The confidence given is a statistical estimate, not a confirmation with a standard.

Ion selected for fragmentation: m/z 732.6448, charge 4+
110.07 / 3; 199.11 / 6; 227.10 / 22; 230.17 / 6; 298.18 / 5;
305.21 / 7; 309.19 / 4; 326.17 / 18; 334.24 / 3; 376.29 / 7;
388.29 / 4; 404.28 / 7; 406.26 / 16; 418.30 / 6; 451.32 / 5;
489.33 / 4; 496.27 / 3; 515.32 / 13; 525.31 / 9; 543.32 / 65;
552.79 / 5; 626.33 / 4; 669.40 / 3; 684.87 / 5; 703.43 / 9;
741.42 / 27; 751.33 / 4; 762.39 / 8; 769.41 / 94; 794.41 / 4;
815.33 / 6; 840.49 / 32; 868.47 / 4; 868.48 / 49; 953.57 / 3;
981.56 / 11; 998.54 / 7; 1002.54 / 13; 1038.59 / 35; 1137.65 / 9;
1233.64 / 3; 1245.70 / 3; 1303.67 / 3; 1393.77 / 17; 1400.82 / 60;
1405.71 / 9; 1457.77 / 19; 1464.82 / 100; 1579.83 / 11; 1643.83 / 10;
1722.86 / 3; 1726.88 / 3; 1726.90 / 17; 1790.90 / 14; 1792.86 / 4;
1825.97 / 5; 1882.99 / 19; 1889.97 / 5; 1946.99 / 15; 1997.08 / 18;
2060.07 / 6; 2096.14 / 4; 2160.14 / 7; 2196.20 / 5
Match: (+304.21)-THPEVIGVFGEPLK(+304.21)GYGEM(+15.99)SR
Estimated probability: 0.99
Mods: a TMTpro tag on the N-terminus, a TMTpro tag on K14 and oxidation on M19
Calculated mass: 2926.5508 Da
Error: -0.2 ppm
Intensity explained: 63%
Bond coverage: 10 of 20
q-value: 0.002
From protein: Mitochondrial import inner membrane translocase subunit Tim21 (Timm21, Q8CCM6)
Location: 149-169
Marked peaks:
110.07 / 3 = Imm-H; 199.11 / 6 = int. PE-CO; 227.10 / 22 = int. PE; 230.17 / 6 = none; 298.18 / 5 = none;
305.21 / 7 = intact tag; 309.19 / 4 = none; 326.17 / 18 = int. PEV; 334.24 / 3 = none; 376.29 / 7 = none;
388.29 / 4 = none; 404.28 / 7 = none; 406.26 / 16 = b1+; 418.30 / 6 = none; 451.32 / 5 = none;
489.33 / 4 = none; 496.27 / 3 = int. PEVIG; 515.32 / 13 = a2+; 525.31 / 9 = b2-H2O+; 543.32 / 65 = b2+;
552.79 / 5 = none; 626.33 / 4 = none; 669.40 / 3 = none; 684.87 / 5 = none; 703.43 / 9 = none;
741.42 / 27 = a4+; 751.33 / 4 = y7-CH4SO+; 762.39 / 8 = none; 769.41 / 94 = b4+; 794.41 / 4 = none;
815.33 / 6 = y7+; 840.49 / 32 = a5+; 868.47 / 4 = none; 868.48 / 49 = b5+; 953.57 / 3 = a6+;
981.56 / 11 = b6+; 998.54 / 7 = none; 1002.54 / 13 = none; 1038.59 / 35 = b7+; 1137.65 / 9 = b8+;
1233.64 / 3 = none; 1245.70 / 3 = none; 1303.67 / 3 = none; 1393.77 / 17 = y10-CH4SO+; 1400.82 / 60 = none;
1405.71 / 9 = none; 1457.77 / 19 = y10+; 1464.82 / 100 = none; 1579.83 / 11 = y12-CH4SO+; 1643.83 / 10 = y12+;
1722.86 / 3 = none; 1726.88 / 3 = none; 1726.90 / 17 = y13-CH4SO+; 1790.90 / 14 = y13+; 1792.86 / 4 = none;
1825.97 / 5 = y14-CH4SO+; 1882.99 / 19 = y15-CH4SO+; 1889.97 / 5 = y14+; 1946.99 / 15 = y15+; 1997.08 / 18 = none;
2060.07 / 6 = y16+; 2096.14 / 4 = none; 2160.14 / 7 = none; 2196.20 / 5 = none

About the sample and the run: This one is from Mus musculus. Experimental condition: strain: C57BL/6J; genotype: wild type; mixed in run: ages 6, 15, 24 and 30 months. Proteins were subjected to digestion with trypsin. Spectrometer: Orbitrap Fusion Lumos.